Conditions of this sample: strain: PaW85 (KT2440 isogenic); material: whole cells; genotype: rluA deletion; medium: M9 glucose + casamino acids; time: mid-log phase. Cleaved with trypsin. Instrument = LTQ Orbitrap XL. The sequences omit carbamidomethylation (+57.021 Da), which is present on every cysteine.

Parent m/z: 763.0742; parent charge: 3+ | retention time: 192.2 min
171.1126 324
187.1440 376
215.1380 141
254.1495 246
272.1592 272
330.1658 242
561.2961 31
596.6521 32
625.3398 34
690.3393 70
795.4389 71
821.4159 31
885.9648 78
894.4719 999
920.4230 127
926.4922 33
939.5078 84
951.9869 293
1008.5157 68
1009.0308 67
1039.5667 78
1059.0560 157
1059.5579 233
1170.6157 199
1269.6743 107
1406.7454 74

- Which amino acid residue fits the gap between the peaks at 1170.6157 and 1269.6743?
  Gap 99.0586: valine (V), residue mass 99.0684.

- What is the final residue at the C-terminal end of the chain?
  Lysine (K)

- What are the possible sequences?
  AVTLDPNGLHVMLMGLHNQVK
Estimated probability: 0.99
Competing matches: none

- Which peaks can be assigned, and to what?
  b2 (171.11); internal TL-28 (187.14); internal TL (215.14); b3-18 (254.15); b3 (272.16); internal TLD (330.17); y5 (625.34); y7 (795.44); y16-17^2 (885.96); y16^2 (894.47); y8 (926.49); y17^2 (951.99); y18^2 (1008.52); y9 (1039.57); y19^2 (1059.06); y19^2 isotope (1059.56); y10 (1170.62); y11 (1269.67); y12 (1406.75)

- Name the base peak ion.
  m/z 894.4719 is identified as y16^2, representing the last 16 residues (PNGLHVMLMGLHNQVK), charge 2+.

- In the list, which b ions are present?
  b2 and b3.

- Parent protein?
  Transporter (PP_2380, Q88KB0), residues 95 to 115.

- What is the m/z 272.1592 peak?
  m/z 272.1592, ion b3, the first 3 residues (AVT), charge 1+.